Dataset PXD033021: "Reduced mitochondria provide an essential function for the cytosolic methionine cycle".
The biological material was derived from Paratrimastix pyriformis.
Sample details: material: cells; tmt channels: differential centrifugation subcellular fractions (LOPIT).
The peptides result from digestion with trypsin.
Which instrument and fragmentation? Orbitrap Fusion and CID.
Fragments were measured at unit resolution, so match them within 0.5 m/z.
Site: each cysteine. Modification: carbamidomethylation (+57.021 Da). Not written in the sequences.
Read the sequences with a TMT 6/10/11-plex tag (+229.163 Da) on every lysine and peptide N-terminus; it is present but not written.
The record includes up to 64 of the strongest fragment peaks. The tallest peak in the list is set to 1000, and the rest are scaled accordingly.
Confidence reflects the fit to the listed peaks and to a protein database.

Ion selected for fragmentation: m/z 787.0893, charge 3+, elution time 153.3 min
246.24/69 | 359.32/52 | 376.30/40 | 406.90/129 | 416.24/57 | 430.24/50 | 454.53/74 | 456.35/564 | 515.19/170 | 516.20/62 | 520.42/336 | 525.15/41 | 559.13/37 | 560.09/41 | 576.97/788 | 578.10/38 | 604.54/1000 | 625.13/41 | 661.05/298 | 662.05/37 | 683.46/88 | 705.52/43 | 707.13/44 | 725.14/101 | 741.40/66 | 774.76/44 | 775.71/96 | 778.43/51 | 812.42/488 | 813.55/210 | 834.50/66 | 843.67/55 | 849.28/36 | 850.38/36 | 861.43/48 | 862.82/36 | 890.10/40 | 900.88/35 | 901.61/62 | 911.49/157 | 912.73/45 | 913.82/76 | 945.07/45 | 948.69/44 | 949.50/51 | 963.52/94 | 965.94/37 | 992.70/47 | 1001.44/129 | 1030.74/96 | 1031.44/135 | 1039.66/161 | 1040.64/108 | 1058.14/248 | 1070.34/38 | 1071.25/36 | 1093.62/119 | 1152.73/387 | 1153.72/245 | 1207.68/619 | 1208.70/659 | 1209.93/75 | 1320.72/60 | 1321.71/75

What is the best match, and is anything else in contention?
#1 ADVPAEVQLPFEQFEAIAR (secure, 99%)

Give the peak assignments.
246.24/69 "y2" | 359.32/52 "y3" | 376.30/40 "n/a" | 406.90/129 "b6++" | 416.24/57 "b2" | 430.24/50 "y4" | 454.53/74 "n/a" | 456.35/564 "b7++" | 515.19/170 "n/a" | 516.20/62 "n/a" | 520.42/336 "b8++" | 525.15/41 "n/a" | 559.13/37 "n/a" | 560.09/41 "n/a" | 576.97/788 "b9++" | 578.10/38 "n/a" | 604.54/1000 "y10++" | 625.13/41 "n/a" | 661.05/298 "y11++" | 662.05/37 "n/a" | 683.46/88 "b5" | 705.52/43 "n/a" | 707.13/44 "n/a" | 725.14/101 "y12++" | 741.40/66 "n/a" | 774.76/44 "n/a" | 775.71/96 "n/a" | 778.43/51 "n/a" | 812.42/488 "b6" | 813.55/210 "b6 M+1" | 834.50/66 "y7" | 843.67/55 "n/a" | 849.28/36 "n/a" | 850.38/36 "n/a" | 861.43/48 "n/a" | 862.82/36 "n/a" | 890.10/40 "n/a" | 900.88/35 "n/a" | 901.61/62 "n/a" | 911.49/157 "b7" | 912.73/45 "n/a" | 913.82/76 "n/a" | 945.07/45 "n/a" | 948.69/44 "n/a" | 949.50/51 "n/a" | 963.52/94 "y8" | 965.94/37 "n/a" | 992.70/47 "n/a" | 1001.44/129 "b16++" | 1030.74/96 "n/a" | 1031.44/135 "n/a" | 1039.66/161 "b8" | 1040.64/108 "b8 M+1" | 1058.14/248 "n/a" | 1070.34/38 "n/a" | 1071.25/36 "n/a" | 1093.62/119 "n/a" | 1152.73/387 "b9" | 1153.72/245 "b9 M+1" | 1207.68/619 "y10" | 1208.70/659 "n/a" | 1209.93/75 "n/a" | 1320.72/60 "y11" | 1321.71/75 "n/a"